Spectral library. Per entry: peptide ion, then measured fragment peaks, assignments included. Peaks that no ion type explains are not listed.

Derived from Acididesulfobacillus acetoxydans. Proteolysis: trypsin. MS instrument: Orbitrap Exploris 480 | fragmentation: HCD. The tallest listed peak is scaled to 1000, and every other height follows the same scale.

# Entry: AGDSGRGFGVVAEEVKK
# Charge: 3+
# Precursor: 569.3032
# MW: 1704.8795
101.07 (188) a2
102.06 (140) E immonium
120.08 (221) F immonium
129.07 (324) b2
129.10 (850) y1-H2O
147.11 (350) y1
216.10 (301) a3
275.21 (184) y2
352.20 (175) y6++
374.28 (131) y3
401.74 (228) y7++
429.20 (144) int. VAEE
632.37 (378) y5
703.40 (1000) y6
731.91 (270) y14++
732.41 (314) y14++ isotope
789.42 (468) y15++
802.47 (532) y7
817.93 (567) y16++
876.44 (191) a10
904.43 (874) b10
1003.49 (132) b11
Match confidence: 99%

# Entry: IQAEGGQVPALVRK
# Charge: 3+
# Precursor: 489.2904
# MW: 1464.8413
101.07 (54) Q immonium
129.10 (95) y1-H2O
173.09 (50) int. AE-CO
185.17 (131) int. LV-CO
201.09 (48) int. AE
213.16 (49) int. LV
225.12 (48) b2-NH3
242.15 (109) b2
243.11 (84) int. GGQ
342.23 (328) y6++
442.23 (37) b4
512.82 (53) y10++
515.37 (89) y4
556.27 (38) b6
586.41 (97) y5
612.86 (153) y12++
683.46 (1000) y6
684.33 (81) b7
765.40 (212) b8-H2O
782.53 (80) y7
1024.64 (56) y10
Match confidence: 99%

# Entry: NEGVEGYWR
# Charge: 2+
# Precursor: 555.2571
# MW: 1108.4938
102.06 (168) E immonium
136.08 (76) Y immonium
175.12 (305) y1
216.10 (320) a2
226.08 (160) b2-H2O
244.09 (417) b2
301.12 (207) b3
344.18 (58) y2-NH3
361.20 (88) y2
524.26 (56) y3
581.29 (458) y4
692.32 (88) y5-H2O
710.33 (697) y5
809.40 (176) y6
866.42 (1000) y7
995.47 (49) y8
Match confidence: 99%